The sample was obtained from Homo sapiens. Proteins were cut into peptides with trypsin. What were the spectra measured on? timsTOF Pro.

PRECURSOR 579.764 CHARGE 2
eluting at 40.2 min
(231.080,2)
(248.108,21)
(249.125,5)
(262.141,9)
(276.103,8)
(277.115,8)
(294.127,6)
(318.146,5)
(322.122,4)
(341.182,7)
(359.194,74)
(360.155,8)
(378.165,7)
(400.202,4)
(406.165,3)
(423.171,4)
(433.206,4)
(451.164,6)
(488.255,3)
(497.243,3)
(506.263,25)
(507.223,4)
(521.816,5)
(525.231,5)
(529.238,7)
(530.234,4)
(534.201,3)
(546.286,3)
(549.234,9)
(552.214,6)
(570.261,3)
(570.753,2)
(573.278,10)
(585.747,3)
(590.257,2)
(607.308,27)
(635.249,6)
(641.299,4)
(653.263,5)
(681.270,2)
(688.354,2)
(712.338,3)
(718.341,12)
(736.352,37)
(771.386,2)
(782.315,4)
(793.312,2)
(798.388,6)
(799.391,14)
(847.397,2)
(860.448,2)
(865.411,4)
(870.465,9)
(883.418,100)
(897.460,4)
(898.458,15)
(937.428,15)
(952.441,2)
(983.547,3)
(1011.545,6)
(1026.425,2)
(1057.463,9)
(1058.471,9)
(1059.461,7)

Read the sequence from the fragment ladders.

Precursor (2+) at m/z 579.764: neutral mass 1157.513 Da.

y ladder from the C-terminus, baseline water + proton = 19.018:
y2 262.141: +243.123 = a gap (could be D + K, or R + S, in either order)
y3 359.194: +97.053 = P
y4 506.263: +147.069 = F
y5 607.308: +101.045 = T
y6 736.352: +129.044 = E
y7 883.418: +147.066 = F
y8 1057.463: +174.045 = C(+71.04)
Delta mass, final y ion to intact peptide (MH+): 101.06 = T

The b series is read from the N-terminus and starts from a proton (1.007):
b2 276.103: +275.096 = a gap (could be C(+71.04) + T, or M(+15.99) + Q, in either order)
b3 423.171: +147.068 = F
b4 552.214: +129.043 = E
b5 653.263: +101.049 = T

Result: TC[Propionamide]FETFP<gap 243.123>, incomplete where a mass is shown.

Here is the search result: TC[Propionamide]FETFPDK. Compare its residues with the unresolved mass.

The gap of 243.123 is DK, calculated 243.122.
Whole peptide: calculated 1157.506 Da, measured 1157.513.

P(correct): 0.99
Peak annotations:
- a2, 248.11
- TF internal, 249.13
- y2, 262.14
- b2, 276.10
- C[Propionamide]F-CO internal, 294.13
- C[Propionamide]F internal, 322.12
- y3-H2O, 341.18
- y3, 359.19
- FPD internal, 360.16
- FET internal, 378.17
- b3, 423.17
- y7-H2O^2, 433.21
- C[Propionamide]FE internal, 451.16
- y4-H2O, 488.26
- y4, 506.26
- y8^2, 529.24
- b4-H2O, 534.20
- b4, 552.21
- p-H2O^2, 570.75
- y5, 607.31
- b5-H2O, 635.25
- b5, 653.26
- y6-H2O, 718.34
- y6, 736.35
- b6-H2O, 782.32
- y7-H2O, 865.41
- y7, 883.42
- y8, 1057.46
- y8+i, 1058.47
Probably co-isolated: FEEFQTDMAAHEER [z=3] - b3 406.17, y4 570.26, y5 641.30, y6 712.34, y9 1059.46